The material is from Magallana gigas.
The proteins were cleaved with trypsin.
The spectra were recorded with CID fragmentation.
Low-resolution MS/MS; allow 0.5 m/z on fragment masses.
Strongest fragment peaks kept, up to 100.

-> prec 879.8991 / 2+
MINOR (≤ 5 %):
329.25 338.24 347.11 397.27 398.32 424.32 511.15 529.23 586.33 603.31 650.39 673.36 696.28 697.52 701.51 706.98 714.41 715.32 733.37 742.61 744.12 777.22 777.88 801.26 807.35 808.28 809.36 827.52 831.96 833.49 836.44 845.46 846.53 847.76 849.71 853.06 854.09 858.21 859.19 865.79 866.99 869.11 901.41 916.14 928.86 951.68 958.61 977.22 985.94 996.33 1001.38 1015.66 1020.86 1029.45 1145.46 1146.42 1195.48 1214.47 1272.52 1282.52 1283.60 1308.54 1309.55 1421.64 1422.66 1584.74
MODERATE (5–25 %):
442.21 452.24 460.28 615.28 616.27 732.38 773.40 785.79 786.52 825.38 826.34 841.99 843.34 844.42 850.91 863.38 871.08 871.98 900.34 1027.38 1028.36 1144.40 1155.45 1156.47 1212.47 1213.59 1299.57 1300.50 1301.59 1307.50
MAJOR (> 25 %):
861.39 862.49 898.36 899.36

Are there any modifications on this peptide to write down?
The answer is no.

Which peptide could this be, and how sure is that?
STSALSGQEPGEYNYR
Confidence: very strong, 99%

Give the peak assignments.
338.24 -> y2, 452.24 -> y3, 615.28 -> y4, 801.26 -> y6, 898.36 -> y7, 1027.38 -> y8, 1155.45 -> y9, 1212.47 -> y10, 1299.57 -> y11, 650.39 -> y11++, 785.79 -> y14++, 836.44 -> y15++, 347.11 -> b4, 460.28 -> b5, 732.38 -> b8, 861.39 -> b9, 1144.40 -> b12, 1307.50 -> b13, 1421.64 -> b14, 1584.74 -> b15, 1282.52 -> y11-NH3, 442.21 -> b5-H2O, 529.23 -> b6-H2O, 586.33 -> b7-H2O, 714.41 -> b8-H2O, 843.34 -> b9-H2O, 871.08 -> precursor-H2O++, 616.27 -> y4 iso1, 733.37 -> b8 iso1, 844.42 -> b9-H2O iso1, 862.49 -> b9 iso1, 899.36 -> y7 iso1, 1028.36 -> y8 iso1, 1145.46 -> b12 iso1, 1213.59 -> y10 iso1, 1283.60 -> y11-NH3 iso1, 1300.50 -> y11 iso1, 1308.54 -> b13 iso1, 1422.66 -> b14 iso1

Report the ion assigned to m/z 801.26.
For m/z 801.26, the assignment is y6: the last 6 residues (GEYNYR), charge 1+.

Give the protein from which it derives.
Neuroglian (A0A8W8M0R5), residues 1283 to 1298 (shared; other genes: 1).

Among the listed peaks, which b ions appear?
b4, b5, b8, b9, b12, b13, b14 and b15.

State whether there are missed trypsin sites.
None present.